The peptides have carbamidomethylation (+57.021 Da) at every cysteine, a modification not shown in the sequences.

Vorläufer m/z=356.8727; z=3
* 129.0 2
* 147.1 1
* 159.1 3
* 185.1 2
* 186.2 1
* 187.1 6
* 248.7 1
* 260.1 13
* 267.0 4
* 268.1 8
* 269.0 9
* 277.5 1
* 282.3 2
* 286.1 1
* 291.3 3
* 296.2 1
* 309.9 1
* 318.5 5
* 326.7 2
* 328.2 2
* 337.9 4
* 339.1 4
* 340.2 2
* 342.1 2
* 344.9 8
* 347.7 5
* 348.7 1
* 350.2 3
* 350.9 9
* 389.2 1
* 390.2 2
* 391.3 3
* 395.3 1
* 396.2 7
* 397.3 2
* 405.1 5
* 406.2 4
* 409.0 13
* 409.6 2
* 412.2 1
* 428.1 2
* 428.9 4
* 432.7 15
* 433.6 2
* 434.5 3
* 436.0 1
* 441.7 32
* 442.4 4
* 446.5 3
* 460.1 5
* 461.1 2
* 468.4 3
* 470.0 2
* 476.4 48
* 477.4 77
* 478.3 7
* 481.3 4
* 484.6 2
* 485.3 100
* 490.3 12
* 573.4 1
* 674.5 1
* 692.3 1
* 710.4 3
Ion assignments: 260.1: y2, 460.1: y4, 337.9: y6++, 441.7: y8++, 485.3: y9++, 187.1: b2, 432.7: y8-H2O++, 476.4: y9-H2O++, 159.1: a2, 350.9: parent-H2O+++, 461.1: y4 M+1
Candidates:
- VSAHTLAELK	firm, 99%
Monoisotopic mass: 1067.5975 Da; Mass error: -1.2 ppm; Intensity explained: 49%; Backbone bonds with an ion: 5 of 9; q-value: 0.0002; From protein: Uncharacterized protein (NWMN_0984, A0A0H3KFR4); Organism: Staphylococcus aureus; Precursor neutral mass: 1067.596 Da

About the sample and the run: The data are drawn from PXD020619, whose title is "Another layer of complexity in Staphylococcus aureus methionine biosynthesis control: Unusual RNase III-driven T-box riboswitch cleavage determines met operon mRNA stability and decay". Sample origin: Staphylococcus aureus subsp. aureus str. Newman. The sample: strain: Newman; material: cells; medium: chemically defined medium without methionine; treatment: methionine addition after methionine deprivation; dose: 10 mM methionine; time: 60 min after methionine addition; method: Orbitrap Elite, label-free. Proteolysis: trypsin. The peptide ions were fragmented by CID. Fragment tolerance: 0.5 m/z.